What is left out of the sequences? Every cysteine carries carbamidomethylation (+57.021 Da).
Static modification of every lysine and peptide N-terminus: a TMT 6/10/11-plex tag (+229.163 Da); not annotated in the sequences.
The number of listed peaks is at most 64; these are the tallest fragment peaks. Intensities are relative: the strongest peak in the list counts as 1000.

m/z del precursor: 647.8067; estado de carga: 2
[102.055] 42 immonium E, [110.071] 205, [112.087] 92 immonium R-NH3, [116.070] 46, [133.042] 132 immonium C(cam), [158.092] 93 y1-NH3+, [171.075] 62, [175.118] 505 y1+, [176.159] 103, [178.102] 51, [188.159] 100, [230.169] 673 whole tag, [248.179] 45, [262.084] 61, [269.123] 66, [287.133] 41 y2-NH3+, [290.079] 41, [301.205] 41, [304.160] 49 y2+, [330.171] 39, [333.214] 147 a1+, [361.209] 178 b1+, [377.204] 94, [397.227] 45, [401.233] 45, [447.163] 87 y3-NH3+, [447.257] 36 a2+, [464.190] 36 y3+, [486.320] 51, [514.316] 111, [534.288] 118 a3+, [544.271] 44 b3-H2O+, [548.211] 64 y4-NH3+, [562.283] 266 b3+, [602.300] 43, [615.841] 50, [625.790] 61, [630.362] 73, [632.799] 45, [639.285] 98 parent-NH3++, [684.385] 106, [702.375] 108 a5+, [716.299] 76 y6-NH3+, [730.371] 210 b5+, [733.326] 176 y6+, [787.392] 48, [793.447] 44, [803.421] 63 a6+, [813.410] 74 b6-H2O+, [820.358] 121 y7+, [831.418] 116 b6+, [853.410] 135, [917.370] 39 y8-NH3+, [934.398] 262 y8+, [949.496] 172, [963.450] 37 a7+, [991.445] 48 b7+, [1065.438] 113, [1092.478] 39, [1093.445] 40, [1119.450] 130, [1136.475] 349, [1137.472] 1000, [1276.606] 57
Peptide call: MNSPATCER (0.99)
Explained intensity: 52%; Cleavages seen: 7 of 8; Source protein: FAD-binding PCMH-type domain-containing protein (NEMVEDRAFT_v1g192610, A7SR70); Position in protein: 1193-1201; Taxon: Nematostella vectensis; Neutral mass: 1293.599 Da; Order taken from the database: P4-A5

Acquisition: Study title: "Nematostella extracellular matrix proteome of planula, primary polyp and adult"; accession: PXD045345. The sample was taken from Nematostella vectensis. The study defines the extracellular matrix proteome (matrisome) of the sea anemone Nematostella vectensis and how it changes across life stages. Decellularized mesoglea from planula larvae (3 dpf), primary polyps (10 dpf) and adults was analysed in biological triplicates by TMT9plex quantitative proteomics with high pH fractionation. Recorded for this sample: material: decellularized mesoglea (extracellular matrix). Proteins were proteolysed with trypsin. Run on Q Exactive.